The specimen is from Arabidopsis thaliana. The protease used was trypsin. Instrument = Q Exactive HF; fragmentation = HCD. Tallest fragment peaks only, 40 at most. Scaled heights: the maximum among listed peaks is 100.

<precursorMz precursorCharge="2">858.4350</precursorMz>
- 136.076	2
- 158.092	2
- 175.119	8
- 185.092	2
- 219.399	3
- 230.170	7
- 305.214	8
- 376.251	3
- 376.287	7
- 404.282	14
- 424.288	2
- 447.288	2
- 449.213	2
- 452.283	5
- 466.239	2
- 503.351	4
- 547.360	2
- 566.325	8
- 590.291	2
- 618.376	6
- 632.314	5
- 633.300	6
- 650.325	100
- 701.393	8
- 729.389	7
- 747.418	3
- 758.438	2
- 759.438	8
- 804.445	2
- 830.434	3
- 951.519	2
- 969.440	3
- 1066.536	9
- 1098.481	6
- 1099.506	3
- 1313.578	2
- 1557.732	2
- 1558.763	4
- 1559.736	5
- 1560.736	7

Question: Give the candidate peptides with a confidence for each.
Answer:
  [+304.2071]-VVDEGFDPSYGAR (confident)

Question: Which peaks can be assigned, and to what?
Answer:
175.119  y1+
466.239  y4+
650.325  y6+
969.440  y9+
1098.481  y10+
404.282  b1+
503.351  b2+
618.376  b3+
747.418  b4+
804.445  b5+
1066.536  b7+
158.092  y1-NH3+
449.213  y4-NH3+
632.314  y6-H2O+
633.300  y6-NH3+
376.287  a1+
185.092  internal PS
136.076  Y immonium
305.214  intact tag

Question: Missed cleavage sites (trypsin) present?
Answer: No missed cleavages.

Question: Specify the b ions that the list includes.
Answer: b1, b2, b3, b4, b5 and b7.

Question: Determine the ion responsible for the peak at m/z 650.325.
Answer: The peak at m/z 650.325 comes from y6+, that is, the last 6 residues (PSYGAR), charge 1+.

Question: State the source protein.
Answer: Chaperone protein ClpC2, chloroplastic (CLPC2, Q9SXJ7), residues 875 to 887; it is shared, with other genes numbering 3.